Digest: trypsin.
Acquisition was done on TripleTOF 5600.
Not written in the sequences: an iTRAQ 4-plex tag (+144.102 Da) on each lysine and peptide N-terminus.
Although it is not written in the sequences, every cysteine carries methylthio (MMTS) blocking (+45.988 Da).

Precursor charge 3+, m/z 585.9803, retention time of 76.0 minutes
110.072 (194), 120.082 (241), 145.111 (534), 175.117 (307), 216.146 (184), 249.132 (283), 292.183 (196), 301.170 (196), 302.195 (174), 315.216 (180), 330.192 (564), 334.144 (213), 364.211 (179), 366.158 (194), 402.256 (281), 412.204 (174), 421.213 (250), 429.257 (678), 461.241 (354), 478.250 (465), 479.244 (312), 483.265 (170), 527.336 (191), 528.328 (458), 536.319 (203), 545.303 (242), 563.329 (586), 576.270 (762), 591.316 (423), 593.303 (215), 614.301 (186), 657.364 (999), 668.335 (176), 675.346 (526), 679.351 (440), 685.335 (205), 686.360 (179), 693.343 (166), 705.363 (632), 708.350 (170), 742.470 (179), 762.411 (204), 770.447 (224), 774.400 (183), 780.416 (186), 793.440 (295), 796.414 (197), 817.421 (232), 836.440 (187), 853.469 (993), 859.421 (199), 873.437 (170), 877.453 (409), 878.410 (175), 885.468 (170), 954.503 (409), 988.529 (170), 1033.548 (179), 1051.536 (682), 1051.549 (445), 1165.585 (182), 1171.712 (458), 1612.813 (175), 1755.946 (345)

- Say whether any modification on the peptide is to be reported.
  No modification to report.

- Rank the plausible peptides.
  FEGLNPTGSFKDR
Estimated confidence: 0.99
Other contenders: -

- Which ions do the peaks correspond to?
    853.469 y(6)
  705.363 b(5)
  563.329 a(4)
  478.250 b(3)
  1051.549 y(8)
  591.316 b(4)
  954.503 y(7)
  175.117 y(1)
  421.213 b(2)
  545.303 y(3)-NH3
  120.082 F immonium
  292.183 b(1)
  836.440 y(6)-NH3
  1165.585 y(9)
  1033.548 y(8)-H2O
  885.468 b(7)-H2O

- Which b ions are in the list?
  b1, b2, b3, b4 and b5.

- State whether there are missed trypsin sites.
  Yes; the enzyme missed 1, after K11.

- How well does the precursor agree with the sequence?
  Referenced to the computed m/z of 585.9804, the error is -0.3 ppm.